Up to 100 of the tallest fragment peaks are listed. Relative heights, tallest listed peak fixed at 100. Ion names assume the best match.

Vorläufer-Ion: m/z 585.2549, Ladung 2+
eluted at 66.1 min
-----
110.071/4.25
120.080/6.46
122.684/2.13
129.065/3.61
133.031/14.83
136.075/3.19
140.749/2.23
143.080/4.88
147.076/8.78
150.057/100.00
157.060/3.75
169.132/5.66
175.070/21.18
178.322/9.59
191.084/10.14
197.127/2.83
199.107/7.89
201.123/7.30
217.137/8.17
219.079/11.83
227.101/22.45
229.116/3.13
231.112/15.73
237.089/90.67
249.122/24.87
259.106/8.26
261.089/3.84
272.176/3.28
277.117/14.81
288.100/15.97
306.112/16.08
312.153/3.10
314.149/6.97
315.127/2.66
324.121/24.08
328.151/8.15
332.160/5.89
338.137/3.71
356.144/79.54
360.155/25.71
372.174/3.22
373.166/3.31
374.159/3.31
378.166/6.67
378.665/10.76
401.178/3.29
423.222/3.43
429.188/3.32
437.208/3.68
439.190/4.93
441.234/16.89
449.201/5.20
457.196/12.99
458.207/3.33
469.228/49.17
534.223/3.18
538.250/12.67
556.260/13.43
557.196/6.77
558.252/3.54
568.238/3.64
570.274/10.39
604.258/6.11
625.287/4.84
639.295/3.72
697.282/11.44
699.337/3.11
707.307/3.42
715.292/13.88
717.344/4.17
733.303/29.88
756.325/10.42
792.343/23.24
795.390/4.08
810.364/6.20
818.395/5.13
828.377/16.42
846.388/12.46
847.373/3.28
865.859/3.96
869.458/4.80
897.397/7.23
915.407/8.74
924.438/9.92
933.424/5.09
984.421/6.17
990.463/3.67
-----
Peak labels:
150.057 → y1 +M
237.089 → y2 +S
324.121 → y3 +S
437.208 → y4 +I
792.343 → y7 +PEE
277.117 → b2 +EF
378.166 → b3 +T
604.258 → b5 +PE
733.303 → b6 +E
846.388 → b7 +I
933.424 → b8 +S
219.079 → y2-H2O
306.112 → y3-H2O
259.106 → b2-H2O
360.155 → b3-H2O
715.292 → b6-H2O
828.377 → b7-H2O
915.407 → b8-H2O
249.122 → a2
818.395 → a7
147.076 → int. SS-CO
157.060 → int. SS-H2O
175.070 → int. SS
199.107 → int. TP
201.123 → int. IS
227.101 → int. PE
328.151 → int. TPE
338.137 → int. PEE-H2O
356.144 → int. PEE
372.174 → int. EEI
457.196 → int. TPEE
469.228 → int. PEEI
556.260 → int. PEEIS
120.080 → imm F
Proposed sequence: EFTPEEISSM (very high, 99%)
Modified residues: none; Calculated mass: 1168.4958 Da; Precursor mass error: -0.5 ppm; Observed mass: 1168.495 Da

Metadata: Species in the dataset: Yarrowia lipolytica and Rhodotorula toruloides. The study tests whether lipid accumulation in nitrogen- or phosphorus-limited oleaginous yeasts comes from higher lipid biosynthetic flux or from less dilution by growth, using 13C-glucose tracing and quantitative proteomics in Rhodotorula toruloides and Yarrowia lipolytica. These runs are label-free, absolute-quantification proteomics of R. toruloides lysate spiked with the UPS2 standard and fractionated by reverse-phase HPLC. Conditions of this sample: strain: IFO0880; material: cells; method: label-free data-dependent acquisition, Orbitrap Fusion Lumos. Proteins were subjected to digestion with trypsin. Fragmentation = HCD.